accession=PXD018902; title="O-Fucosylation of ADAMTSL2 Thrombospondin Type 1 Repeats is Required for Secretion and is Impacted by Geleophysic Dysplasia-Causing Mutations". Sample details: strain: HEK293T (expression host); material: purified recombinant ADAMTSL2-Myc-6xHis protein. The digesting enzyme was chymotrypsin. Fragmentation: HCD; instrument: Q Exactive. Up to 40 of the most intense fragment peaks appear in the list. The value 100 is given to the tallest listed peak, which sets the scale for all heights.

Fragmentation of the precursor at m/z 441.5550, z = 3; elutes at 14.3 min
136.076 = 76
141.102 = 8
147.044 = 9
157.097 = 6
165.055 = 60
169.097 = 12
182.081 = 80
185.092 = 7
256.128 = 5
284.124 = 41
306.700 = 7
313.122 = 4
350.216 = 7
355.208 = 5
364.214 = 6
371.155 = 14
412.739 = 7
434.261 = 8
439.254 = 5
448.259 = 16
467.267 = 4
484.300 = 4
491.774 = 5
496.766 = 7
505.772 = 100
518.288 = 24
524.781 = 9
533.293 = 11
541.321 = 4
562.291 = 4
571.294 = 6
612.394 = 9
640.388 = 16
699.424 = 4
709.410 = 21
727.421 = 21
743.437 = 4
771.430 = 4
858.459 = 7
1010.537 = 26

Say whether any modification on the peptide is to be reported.
Nope.

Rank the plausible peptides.
ARKQGVSPADMY, confident

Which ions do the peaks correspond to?
136.076 [imm Y] | 141.102 [PA-CO internal] | 157.097 [GV internal] | 169.097 [PA internal] | 182.081 [y1] | 185.092 [SP internal] | 256.128 [SPA internal] | 284.124 [PAD internal] | 313.122 [y2] | 355.208 [b7-H2O(2+)] | 364.214 [b7(2+)] | 371.155 [SPAD internal] | 412.739 [b8(2+)] | 439.254 [b9-H2O(2+)] | 448.259 [b9(2+)] | 484.300 [b4] | 496.766 [b10-H2O(2+)] | 505.772 [b10(2+)] | 541.321 [b5] | 562.291 [b11-H2O(2+)] | 571.294 [b11(2+)] | 612.394 [a6] | 640.388 [b6] | 699.424 [a7] | 709.410 [b7-H2O] | 727.421 [b7] | 1010.537 [b10]